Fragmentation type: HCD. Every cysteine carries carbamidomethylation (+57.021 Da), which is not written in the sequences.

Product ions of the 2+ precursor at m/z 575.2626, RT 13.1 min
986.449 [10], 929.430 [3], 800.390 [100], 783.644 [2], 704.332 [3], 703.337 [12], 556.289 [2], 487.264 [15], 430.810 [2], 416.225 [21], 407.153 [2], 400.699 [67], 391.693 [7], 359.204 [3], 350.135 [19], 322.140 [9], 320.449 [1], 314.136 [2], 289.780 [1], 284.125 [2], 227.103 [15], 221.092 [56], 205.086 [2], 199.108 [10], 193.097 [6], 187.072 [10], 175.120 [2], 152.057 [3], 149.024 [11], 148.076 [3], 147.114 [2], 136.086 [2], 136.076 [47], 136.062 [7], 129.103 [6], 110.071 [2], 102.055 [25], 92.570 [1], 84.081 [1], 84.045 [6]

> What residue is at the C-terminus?
R, that is, arginine.

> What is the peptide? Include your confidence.
1. YGEPESAGPSR (very high, 99%)

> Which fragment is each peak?
175.120 is y(1), 359.204 is y(3), 416.225 is y(4), 487.264 is y(5), 703.337 is y(7), 800.390 is y(8), 400.699 is y(8)²⁺, 929.430 is y(9), 986.449 is y(10), 221.092 is b(2), 350.135 is b(3), 556.289 is y(6)-H2O, 391.693 is y(8)-H2O²⁺, 193.097 is a(2), 322.140 is a(3), 187.072 is internal GE, 199.108 is internal EP-CO, 227.103 is internal EP, 284.125 is internal GEP, 314.136 is internal PES, 84.045 is imm E-H2O, 102.055 is imm E, 136.076 is imm Y

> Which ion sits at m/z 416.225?
The ion at m/z 416.225 is y(4), corresponding to the last 4 residues (GPSR), charge 1+.